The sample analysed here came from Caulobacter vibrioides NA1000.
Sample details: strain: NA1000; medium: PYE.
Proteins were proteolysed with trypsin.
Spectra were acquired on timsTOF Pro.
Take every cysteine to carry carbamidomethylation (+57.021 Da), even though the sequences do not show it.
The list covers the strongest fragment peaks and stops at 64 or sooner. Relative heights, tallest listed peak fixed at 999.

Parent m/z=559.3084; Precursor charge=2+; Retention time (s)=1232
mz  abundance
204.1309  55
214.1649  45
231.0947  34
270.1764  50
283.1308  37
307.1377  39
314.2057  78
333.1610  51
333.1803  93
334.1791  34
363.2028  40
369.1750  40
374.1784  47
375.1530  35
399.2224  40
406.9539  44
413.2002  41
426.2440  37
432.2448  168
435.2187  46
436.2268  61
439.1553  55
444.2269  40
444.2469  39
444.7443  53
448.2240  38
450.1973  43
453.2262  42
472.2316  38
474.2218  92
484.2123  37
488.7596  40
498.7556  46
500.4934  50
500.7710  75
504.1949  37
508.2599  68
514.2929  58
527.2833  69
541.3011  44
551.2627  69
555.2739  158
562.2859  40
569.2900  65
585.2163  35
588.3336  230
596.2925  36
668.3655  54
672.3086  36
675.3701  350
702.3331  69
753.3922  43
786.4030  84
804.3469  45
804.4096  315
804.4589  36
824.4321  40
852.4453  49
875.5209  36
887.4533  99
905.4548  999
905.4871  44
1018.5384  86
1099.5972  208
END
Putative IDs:
* VLTESGVVEGK	confident
PTMs: none; Formula: C48H84N12O18; Monoisotopic mass: 1116.6027 Da; Explained intensity: 56%; Source protein: N-acetylglucosamine-6-phosphate deacetylase (CCNA_00452, A0A0H3C4P8); Location: 10-20
Explained peaks:
m/z 204.1309: y2
m/z 333.1803: y3
m/z 432.2448: y4
m/z 588.3336: y6
m/z 675.3701: y7
m/z 804.4096: y8
m/z 905.4548: y9
m/z 453.2262: y9++
m/z 1018.5384: y10
m/z 314.2057: b3
m/z 514.2929: y5-NH3
m/z 786.4030: y8-H2O
m/z 887.4533: y9-H2O
m/z 444.2269: y9-H2O++
m/z 500.7710: y10-H2O++
m/z 569.2900: b6-H2O
m/z 668.3655: b7-H2O
m/z 231.0947: int(TE)
m/z 375.1530: int(TESG)